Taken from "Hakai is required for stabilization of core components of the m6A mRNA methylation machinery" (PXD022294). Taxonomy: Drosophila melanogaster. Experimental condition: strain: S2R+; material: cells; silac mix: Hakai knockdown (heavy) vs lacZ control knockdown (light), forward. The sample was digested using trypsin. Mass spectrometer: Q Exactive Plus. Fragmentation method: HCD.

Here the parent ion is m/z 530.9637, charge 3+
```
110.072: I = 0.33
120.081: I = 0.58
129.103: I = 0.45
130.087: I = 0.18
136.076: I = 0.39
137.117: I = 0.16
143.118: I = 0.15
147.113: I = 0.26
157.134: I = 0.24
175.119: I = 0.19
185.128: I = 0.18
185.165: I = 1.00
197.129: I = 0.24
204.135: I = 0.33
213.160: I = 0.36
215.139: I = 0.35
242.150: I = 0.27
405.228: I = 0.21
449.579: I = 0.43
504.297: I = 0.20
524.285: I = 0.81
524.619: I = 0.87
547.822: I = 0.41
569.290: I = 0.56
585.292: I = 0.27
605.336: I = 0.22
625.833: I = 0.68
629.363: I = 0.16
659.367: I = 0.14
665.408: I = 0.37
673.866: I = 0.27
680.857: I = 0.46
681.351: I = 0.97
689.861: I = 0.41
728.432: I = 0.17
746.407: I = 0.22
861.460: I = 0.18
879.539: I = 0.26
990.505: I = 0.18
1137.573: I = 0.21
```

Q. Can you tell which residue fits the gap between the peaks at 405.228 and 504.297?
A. Here the gap is 99.069, a match for valine (V) with its residue mass of 99.068.

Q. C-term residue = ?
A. That is arginine (R).

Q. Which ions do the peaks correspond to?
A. 175.119 (y1) | 405.228 (y3) | 504.297 (y4) | 861.460 (y7) | 990.505 (y8) | 1137.573 (y9) | 569.290 (y9^2) | 625.833 (y10^2) | 689.861 (y11^2) | 746.407 (y12^2) | 213.160 (b2) | 680.857 (y11-18^2) | 681.351 (y11-17^2) | 185.165 (a2) | 242.150 (int(LQ)) | 120.081 (imm F)

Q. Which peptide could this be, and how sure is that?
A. VLQLFEDNKVVMR
Estimated probability: 0.99

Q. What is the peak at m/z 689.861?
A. At m/z 689.861 the ion is y11^2, which denotes the last 11 residues (QLFEDNKVVMR), charge 2+.

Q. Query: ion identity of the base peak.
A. The peak at m/z 185.165 belongs to a2, i.e. the first 2 residues (VL), charge 1+, minus CO.

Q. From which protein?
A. EG:22E5.5 protein (EG:22E5.5, Q7K7B5), residues 438 to 450 (not unique: other genes encoding it, 1).

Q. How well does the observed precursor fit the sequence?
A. The calculated value is m/z 530.9606, and the resulting error is +5.9 ppm.